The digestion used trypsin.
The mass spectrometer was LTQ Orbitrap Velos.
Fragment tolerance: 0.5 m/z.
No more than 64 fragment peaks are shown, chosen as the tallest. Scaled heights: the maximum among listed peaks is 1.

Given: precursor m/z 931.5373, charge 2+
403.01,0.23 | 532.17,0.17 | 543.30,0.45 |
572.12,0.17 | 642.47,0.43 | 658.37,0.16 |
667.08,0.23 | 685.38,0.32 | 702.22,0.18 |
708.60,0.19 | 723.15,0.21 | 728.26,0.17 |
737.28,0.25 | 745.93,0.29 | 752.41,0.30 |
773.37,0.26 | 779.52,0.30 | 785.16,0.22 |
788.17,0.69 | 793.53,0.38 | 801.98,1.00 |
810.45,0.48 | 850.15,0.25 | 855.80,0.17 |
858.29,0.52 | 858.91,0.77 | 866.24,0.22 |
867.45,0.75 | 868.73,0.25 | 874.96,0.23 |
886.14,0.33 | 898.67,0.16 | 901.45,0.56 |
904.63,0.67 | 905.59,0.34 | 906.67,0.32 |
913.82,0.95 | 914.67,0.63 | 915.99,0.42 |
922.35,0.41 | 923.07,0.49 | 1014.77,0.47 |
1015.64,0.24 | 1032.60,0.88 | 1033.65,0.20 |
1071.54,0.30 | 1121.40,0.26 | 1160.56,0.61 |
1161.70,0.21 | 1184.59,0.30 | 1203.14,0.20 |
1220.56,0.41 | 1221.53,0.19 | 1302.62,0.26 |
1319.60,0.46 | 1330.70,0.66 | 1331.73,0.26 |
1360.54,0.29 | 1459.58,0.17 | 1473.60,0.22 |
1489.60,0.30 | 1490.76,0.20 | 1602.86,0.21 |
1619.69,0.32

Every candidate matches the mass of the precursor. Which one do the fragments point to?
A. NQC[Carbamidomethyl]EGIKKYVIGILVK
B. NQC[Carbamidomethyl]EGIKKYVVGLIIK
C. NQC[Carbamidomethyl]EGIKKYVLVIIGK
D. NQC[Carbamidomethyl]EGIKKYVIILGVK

Answer: B
Per candidate, the matched b and y ions number 17 for A, 20 for B, 17 for C and 16 for D.

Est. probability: 99%
Assignments: 543.30: y5; 642.47: y6 +V; 904.63: y8 +YV; 1032.60: y9 +K; 1160.56: y10 +K; 1330.70: y12 +GI; 1619.69: y14 +C[Carbamidomethyl]E; 810.45: y14^2+; 403.01: b3 +NQC[Carbamidomethyl]; 532.17: b4 +E; 702.22: b6 +GI; 1121.40: b9 +KKY; 1220.56: b10 +V; 1319.60: b11 +V; 1489.60: b13 +GL; 1602.86: b14 +I; 572.12: b5-NH3; 1302.62: b11-NH3; 922.35: prec-H2O^2+; 905.59: y8 iso1; 1033.65: y9 iso1; 1161.70: y10 iso1; 1221.53: b10 iso1; 1331.73: y12 iso1; 1490.76: b13 iso1